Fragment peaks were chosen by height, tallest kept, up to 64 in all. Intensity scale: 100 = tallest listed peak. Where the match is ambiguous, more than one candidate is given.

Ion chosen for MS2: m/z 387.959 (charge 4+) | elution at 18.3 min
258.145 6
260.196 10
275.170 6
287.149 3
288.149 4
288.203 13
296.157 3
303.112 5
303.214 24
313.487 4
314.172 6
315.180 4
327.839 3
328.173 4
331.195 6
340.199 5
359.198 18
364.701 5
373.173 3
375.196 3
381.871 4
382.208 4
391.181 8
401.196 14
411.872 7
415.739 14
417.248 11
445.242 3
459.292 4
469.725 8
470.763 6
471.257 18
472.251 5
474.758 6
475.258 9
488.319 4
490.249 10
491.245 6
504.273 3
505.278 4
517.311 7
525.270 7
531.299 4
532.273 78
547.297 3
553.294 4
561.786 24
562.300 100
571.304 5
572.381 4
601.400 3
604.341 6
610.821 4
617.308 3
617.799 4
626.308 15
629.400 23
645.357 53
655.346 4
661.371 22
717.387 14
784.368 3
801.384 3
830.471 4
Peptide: KMMVTQLAEVDKR (confidence 85%) or ALLEAIHPEDRER (confidence 5%)
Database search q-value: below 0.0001; Source protein: Uncharacterized protein (MXAN_0572, Q1DET2); Species: Myxococcus xanthus
Peak labels under the best match: 645.36 is y11²⁺; 303.21 is y2; 471.26 is y8-NH3²⁺; 359.20 is y6²⁺; 717.39 is y6; 415.74 is y7²⁺; 490.25 is b4; 391.18 is b3; 517.31 is y4; 314.17 is internal-LAE; 470.76 is y8-H2O²⁺; 571.30 is y10-NH3²⁺; 830.47 is y7; 287.15 is b5-H2O²⁺; 296.16 is b5²⁺; 373.17 is b3-H2O

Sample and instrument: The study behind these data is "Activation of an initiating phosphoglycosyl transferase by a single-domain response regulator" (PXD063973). Organism of origin: Myxococcus xanthus DK 1622. Protease: trypsin. The instrument in this experiment was Orbitrap Exploris 480; ions were fragmented by HCD.